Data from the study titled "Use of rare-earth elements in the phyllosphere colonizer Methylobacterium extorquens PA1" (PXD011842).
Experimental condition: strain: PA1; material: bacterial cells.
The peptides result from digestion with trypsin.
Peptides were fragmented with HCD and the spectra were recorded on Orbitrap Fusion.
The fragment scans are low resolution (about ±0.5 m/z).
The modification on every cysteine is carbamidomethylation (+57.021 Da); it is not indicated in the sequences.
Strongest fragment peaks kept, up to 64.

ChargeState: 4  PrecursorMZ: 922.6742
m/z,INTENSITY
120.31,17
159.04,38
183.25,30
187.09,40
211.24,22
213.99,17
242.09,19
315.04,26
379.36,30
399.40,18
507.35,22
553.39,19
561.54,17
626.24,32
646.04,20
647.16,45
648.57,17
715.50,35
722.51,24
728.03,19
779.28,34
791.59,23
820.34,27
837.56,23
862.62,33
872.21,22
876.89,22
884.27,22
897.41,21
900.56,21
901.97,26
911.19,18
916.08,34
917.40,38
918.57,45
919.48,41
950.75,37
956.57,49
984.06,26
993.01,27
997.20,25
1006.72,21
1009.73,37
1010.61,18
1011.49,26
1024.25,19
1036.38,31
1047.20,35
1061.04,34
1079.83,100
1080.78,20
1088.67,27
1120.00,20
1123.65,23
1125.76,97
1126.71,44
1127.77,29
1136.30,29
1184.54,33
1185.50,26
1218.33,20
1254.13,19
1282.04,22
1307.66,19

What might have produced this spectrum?
DAQPIMFHHGWPLSSDDWDAQMLFFAHQGFR
Probability: 99%

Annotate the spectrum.
1079.83 = y18²⁺; 918.57 = precursor-H2O⁴⁺; 187.09 = b2; 159.04 = imm W; 1009.73 = y8; 715.50 = y6; 1061.04 = b18²⁺; 1184.54 = y20²⁺; 862.62 = y7; 1036.38 = y17²⁺; 379.36 = y3; 1136.30 = y19²⁺; 507.35 = y4; 1218.33 = b21²⁺; 646.04 = b17³⁺; 1010.61 = y8 M+1; 120.31 = imm F

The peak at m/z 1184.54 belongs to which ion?
You are looking at y20²⁺ at m/z 1184.54, which corresponds to the last 20 residues (PLSSDDWDAQMLFFAHQGFR), charge 2+.